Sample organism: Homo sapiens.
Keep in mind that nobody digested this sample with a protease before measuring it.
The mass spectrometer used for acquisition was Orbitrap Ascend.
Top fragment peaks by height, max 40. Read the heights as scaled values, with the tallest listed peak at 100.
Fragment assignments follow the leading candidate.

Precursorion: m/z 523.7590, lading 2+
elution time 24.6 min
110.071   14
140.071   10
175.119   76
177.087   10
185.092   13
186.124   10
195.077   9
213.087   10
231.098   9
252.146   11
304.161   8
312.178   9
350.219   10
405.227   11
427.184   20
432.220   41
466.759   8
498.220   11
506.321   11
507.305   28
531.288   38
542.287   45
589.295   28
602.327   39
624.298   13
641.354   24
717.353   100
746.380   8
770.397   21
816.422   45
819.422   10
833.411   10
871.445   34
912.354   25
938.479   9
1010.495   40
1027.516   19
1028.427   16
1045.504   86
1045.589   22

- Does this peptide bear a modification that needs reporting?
  No, nothing to report.

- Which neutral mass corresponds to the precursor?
  1045.503 Da, i.e. (m/z − 1.00728) × 2.

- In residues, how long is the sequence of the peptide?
  Number of residues: 9.

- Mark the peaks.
  y1 +R: 175.119
y2 +E: 304.161
y3 +Q: 432.220
y4 +V: 531.288
y5 +A: 602.327
y6 +D: 717.353
y7 +V: 816.422
b2 +ET: 231.098
b2-H2O: 213.087
b4-H2O: 427.184
b5-H2O: 498.220

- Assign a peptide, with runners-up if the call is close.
  ETVDAVQER
Conf.: 99%

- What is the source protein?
  SUN domain-containing protein 1 (SUN1, O94901), residues 500 to 508.

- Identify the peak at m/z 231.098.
  Ion b2 is the peak at m/z 231.098: the first 2 residues (ET), charge 1+.

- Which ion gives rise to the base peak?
  The ion observed at m/z 717.353 is y6. It represents the last 6 residues (DAVQER), charge 1+.

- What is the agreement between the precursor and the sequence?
  theoretical_mz=523.7593; error=-0.5 ppm.